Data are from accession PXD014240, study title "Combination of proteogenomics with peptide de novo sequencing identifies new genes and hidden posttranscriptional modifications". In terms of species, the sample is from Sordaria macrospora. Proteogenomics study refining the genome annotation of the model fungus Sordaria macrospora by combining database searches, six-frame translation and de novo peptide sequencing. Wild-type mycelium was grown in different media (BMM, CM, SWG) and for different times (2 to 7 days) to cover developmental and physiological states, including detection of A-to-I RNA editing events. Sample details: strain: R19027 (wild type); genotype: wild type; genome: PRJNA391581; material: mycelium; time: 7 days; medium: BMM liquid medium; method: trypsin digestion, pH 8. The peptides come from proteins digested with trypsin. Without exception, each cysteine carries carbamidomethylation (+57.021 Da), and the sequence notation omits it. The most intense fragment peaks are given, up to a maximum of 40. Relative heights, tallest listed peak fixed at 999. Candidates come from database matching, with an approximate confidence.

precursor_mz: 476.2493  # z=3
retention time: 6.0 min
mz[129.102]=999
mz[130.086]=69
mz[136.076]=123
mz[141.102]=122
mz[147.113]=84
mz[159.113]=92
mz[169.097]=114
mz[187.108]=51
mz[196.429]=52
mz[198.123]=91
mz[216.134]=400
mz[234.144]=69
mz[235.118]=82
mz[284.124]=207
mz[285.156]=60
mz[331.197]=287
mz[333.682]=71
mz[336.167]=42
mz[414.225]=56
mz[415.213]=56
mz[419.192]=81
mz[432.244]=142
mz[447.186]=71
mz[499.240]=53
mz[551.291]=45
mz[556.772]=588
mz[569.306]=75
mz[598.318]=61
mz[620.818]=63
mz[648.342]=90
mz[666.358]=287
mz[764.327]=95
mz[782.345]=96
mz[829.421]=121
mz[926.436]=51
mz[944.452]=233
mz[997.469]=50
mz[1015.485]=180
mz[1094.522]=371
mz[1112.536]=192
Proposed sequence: VSKPADYPHTPSK
Match probability: 0.99
Modifications: none; Precursor error: +0.6 ppm; Intensity explained: 90%; Bond coverage: 11 of 12; From protein: Dienelactone hydrolase domain-containing protein (SMACR_06577, A0A8S8ZXI1); Location: 79-91; Protein's organism: Sordaria macrospora; Termini: one end was not made by the enzyme; Order not fixed by the main ion series: V1-S2
Peak identities: y1-18 at 129.102, y1-17 at 130.086, immonium Y at 136.076, y1 at 147.113, a2 at 159.113, b2-18 at 169.097, b2 at 187.108, y2-18 at 216.134, y2 at 234.144, internal PH at 235.118, internal PAD at 284.124, y5(2+) at 285.156, y3 at 331.197, y6(2+) at 333.682, internal PHT at 336.167, y7(2+) at 415.213, y4 at 432.244, internal PADY at 447.186, y9-18(2+) at 499.240, y5-18 at 551.291, y10(2+) at 556.772, y5 at 569.306, b6 at 598.318, y11(2+) at 620.818, y6-18 at 648.342, y6 at 666.358, y7 at 829.421, y8-18 at 926.436, y8 at 944.452, y9-18 at 997.469, y9 at 1015.485, y10-18 at 1094.522, y10 at 1112.536